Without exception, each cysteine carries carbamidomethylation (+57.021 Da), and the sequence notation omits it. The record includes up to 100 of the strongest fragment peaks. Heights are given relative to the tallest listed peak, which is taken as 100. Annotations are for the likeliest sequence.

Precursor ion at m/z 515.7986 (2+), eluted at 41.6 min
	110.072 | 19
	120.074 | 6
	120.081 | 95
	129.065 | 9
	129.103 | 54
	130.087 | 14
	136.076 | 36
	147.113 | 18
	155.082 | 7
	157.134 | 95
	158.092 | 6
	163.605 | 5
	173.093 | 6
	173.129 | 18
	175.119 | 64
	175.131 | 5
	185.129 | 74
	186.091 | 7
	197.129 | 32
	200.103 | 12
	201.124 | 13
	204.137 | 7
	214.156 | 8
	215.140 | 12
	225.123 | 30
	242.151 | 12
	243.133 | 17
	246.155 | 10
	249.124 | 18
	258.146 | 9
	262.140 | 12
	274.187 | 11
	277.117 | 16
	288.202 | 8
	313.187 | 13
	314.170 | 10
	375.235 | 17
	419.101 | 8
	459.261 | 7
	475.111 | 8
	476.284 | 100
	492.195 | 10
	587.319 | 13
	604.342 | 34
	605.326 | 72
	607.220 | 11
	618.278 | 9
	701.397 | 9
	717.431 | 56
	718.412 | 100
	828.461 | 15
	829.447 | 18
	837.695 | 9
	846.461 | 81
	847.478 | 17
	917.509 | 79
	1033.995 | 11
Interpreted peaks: {"a2": 157.134, "y1-NH3": 158.092, "SI-CO internal": 173.129, "y1": 175.119, "b2": 185.129, "AQ internal": 200.103, "SI internal": 201.124, "QL-CO internal": 214.156, "LQ(+0.98)-CO internal": 215.140, "QL internal": 242.151, "LQ(+0.98) internal": 243.133, "y2": 288.202, "b3": 313.187, "y3": 375.235, "y8²⁺": 459.261, "y4": 476.284, "y5-H2O": 587.319, "y5": 605.326, "y6": 718.412, "y7-H2O": 828.461, "y7-NH3": 829.447, "y7": 846.461, "y8": 917.509}
Best candidate: IAQLQ(+0.98)TSIR
Chance of being right: 95%
PTMs: deamidation on Q5
Chemical formula: C44H79N13O15
Error: +0.8 ppm
Explained intensity: 58%
Cleavages seen: 8 of 8
Organism: Homo sapiens
Residues whose order the peaks leave open: none

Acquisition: Sample: Homo sapiens. Peptides were fragmented with HCD.